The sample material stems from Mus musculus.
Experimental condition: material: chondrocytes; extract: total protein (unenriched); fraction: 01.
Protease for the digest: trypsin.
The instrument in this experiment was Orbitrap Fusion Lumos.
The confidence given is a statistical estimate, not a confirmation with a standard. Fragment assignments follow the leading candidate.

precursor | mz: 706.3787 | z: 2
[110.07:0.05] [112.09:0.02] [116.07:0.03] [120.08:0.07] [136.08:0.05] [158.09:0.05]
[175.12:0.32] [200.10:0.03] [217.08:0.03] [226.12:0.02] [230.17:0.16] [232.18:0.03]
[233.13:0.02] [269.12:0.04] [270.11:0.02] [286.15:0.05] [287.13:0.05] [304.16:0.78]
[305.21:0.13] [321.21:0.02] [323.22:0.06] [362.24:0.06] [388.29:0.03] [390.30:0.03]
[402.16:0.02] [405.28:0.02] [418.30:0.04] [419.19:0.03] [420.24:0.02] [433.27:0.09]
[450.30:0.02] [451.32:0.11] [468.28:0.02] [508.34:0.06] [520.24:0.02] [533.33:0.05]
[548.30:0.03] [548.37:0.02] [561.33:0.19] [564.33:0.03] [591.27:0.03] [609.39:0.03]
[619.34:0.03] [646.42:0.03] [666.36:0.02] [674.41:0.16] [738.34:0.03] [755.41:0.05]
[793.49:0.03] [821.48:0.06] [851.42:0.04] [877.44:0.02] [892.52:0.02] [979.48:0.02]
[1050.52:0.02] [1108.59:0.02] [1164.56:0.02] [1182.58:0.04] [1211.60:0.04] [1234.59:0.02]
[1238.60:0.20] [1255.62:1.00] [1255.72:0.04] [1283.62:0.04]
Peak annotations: 175.12 (y1 +R), 304.16 (y2 +E), 419.19 (y3 +D), 520.24 (y4 +T), 591.27 (y5 +A), 738.34 (y6 +F), 851.42 (y7 +L), 979.48 (y8 +Q), 1050.52 (y9 +A), 362.24 (b1 +[TMTpro]-G), 433.27 (b2 +A), 561.33 (b3 +Q), 674.41 (b4 +L), 821.48 (b5 +F), 892.52 (b6 +A), 1108.59 (b8 +TD), 158.09 (y1-NH3), 286.15 (y2-H2O), 287.13 (y2-NH3), 402.16 (y3-NH3), 405.28 (a2), 533.33 (a3), 646.42 (a4), 793.49 (a5), 200.10 (int. AQ), 217.08 (int. TD), 112.09 (R-NH3 immonium), 120.08 (F immonium), 305.21 (cleaved tag)
ID: [TMTpro]-GAQLFATDER (0.99)
PTMs: a TMTpro tag on the N-terminus
Chemical formula: C55[13C]7H99N15[15N]2O20
Mass error: +0.0 ppm
Backbone bonds with an ion: 9 of 9
From protein: tRNA N6-adenosine threonylcarbamoyltransferase (Osgep, Q8BWU5)
Protein positions: 281-290
Order not fixed by the main ion series: none